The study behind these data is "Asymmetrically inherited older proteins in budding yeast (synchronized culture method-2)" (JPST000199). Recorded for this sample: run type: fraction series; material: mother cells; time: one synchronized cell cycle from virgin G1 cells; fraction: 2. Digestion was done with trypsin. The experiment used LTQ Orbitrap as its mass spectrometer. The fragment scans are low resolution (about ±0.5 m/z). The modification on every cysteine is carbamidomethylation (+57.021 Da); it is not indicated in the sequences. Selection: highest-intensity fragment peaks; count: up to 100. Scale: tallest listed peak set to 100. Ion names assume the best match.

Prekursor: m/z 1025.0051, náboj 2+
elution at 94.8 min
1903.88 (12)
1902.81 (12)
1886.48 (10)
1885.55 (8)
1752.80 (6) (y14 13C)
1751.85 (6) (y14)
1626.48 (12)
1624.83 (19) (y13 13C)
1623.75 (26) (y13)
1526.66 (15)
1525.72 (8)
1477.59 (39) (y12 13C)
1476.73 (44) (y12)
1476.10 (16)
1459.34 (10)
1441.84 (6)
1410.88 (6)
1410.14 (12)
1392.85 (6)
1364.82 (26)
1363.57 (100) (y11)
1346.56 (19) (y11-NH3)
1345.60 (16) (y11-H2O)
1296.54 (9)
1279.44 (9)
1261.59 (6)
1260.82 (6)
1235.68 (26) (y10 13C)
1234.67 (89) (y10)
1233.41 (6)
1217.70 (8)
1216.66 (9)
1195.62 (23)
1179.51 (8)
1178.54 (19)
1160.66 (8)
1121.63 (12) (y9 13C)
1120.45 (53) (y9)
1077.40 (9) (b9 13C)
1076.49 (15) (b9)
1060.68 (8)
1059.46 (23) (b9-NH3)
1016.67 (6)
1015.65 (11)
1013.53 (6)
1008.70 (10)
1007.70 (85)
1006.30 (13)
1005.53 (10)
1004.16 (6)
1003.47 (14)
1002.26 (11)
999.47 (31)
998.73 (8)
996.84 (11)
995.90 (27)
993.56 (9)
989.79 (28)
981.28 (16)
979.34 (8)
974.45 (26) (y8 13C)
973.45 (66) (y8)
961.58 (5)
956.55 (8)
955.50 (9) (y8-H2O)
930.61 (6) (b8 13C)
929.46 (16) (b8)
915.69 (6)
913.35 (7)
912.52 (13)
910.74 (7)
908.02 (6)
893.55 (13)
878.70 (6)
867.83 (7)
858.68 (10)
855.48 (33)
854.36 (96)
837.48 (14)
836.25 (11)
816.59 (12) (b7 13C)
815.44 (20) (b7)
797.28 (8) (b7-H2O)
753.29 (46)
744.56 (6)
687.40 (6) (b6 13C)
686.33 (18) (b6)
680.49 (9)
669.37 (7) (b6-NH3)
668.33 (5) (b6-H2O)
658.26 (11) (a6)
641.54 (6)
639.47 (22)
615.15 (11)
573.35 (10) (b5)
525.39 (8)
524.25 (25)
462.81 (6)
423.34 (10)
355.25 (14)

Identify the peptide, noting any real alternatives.
APEQFIENFLTNDTFEK[+6.0201]
Posterior probability: 99%
Next best: nothing close